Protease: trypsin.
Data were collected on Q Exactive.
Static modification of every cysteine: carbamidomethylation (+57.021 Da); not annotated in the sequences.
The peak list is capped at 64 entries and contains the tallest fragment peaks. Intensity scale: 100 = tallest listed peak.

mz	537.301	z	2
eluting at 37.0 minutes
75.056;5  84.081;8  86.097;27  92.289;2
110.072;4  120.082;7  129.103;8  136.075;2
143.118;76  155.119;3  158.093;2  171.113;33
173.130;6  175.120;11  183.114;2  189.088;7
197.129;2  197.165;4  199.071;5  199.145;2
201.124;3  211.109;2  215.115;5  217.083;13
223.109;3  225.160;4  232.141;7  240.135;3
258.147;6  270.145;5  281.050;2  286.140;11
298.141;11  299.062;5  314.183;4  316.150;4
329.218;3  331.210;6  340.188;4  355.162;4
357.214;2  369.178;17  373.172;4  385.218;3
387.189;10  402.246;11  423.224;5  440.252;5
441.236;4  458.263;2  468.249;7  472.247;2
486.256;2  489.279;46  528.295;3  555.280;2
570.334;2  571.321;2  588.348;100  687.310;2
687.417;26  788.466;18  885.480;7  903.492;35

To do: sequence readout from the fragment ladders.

A precursor at m/z 537.301 with charge 2+ means a neutral mass of 1072.587 Da.

The y ladder begins at 19.018 (water plus a proton) and is read from the C-terminus:
y1 175.120: +156.102 = R
y2 232.141: +57.021 = G
y3 331.210: +99.069 = V
y4 402.246: +71.036 = A
y5 489.279: +87.033 = S
y6 588.348: +99.069 = V
y7 687.417: +99.069 = V
y8 788.466: +101.049 = T
y9 903.492: +115.026 = D
Final y -> MH+: 170.10 = a gap that could be A + V, or G + L/I

Starting from a proton (1.007), the b series reads from the N-terminus:
b2 171.113: +170.106 = a gap that could be A + V, or G + L/I
b3 286.140: +115.027 = D
b4 387.189: +101.049 = T
b5 486.256: +99.067 = V

The steps fix <gap 170.106>DTVVSAVGR, where a mass stands for residues that they leave open.

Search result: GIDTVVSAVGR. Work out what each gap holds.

170.106 = GI (calculated 170.106)
The whole peptide comes to 1072.588 Da, against 1072.587 measured.

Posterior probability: 0.99
Labelled peaks: immonium L/I (86.10); a2 (143.12); y1-NH3 (158.09); b2 (171.11); TV-CO internal (173.13); y1 (175.12); TV-H2O internal (183.11); DT-CO internal (189.09); DT-H2O internal (199.07); VV internal (199.15); TV internal (201.12); y2-NH3 (215.12); DT internal (217.08); y2 (232.14); a3 (258.15); b3 (286.14); DTV-H2O internal (298.14); y3-NH3 (314.18); DTV internal (316.15); y3 (331.21); VVSA internal (357.21); b4-H2O (369.18); y4-NH3 (385.22); b4 (387.19); y4 (402.25); a5 (458.26); b5-H2O (468.25); b5 (486.26); y5 (489.28); p-H2O²⁺ (528.30); y6-H2O (570.33); y6-NH3 (571.32); y6 (588.35); y7 (687.42); y8 (788.47); y9-H2O (885.48); y9 (903.49)